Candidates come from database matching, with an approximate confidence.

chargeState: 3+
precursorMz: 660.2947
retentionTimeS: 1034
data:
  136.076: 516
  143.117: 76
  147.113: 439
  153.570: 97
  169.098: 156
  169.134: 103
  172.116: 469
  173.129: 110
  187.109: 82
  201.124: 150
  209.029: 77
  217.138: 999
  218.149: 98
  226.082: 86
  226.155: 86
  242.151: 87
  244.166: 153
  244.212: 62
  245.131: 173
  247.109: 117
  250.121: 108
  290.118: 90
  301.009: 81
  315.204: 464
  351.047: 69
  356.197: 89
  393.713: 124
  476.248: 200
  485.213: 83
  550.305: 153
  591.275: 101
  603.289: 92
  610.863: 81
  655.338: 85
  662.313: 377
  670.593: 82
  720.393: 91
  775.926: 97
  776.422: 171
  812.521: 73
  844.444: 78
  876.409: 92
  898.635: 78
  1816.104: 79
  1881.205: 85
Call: [Acetyl]-MIQNYTYM[Oxidation]DVADNSGAK (75%) / [Acetyl]-M[Oxidation]IQNYTYMDVADNSGAK (15%)
Too few site-determining ions to place the modification firmly.
Protein match: Large ribosomal subunit protein uL14 (rplN, A0A0K2G9V3); Position in protein: 1-17; Protein's organism: Nitrospira moscoviensis
Explained peaks for the leading candidate: 136.076 = imm(Y), 147.113 = y1, 201.124 = y2-NH3, 218.149 = y2, 356.197 = internal-IQN, 476.248 = y5, 591.275 = y6, 662.313 = y7, 876.409 = y9

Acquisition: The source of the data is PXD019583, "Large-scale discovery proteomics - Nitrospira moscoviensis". This sample is of Nitrospira moscoviensis origin. Conditions of this sample: strain: M-1; genome: NZ_CP011801.1; material: cells; medium: NOB mineral salts medium with nitrite; setting: membrane bioreactor, steady state; extract: membrane protein fraction (DDM solubilised). Cleaved with trypsin. What were the spectra measured on? Q Exactive.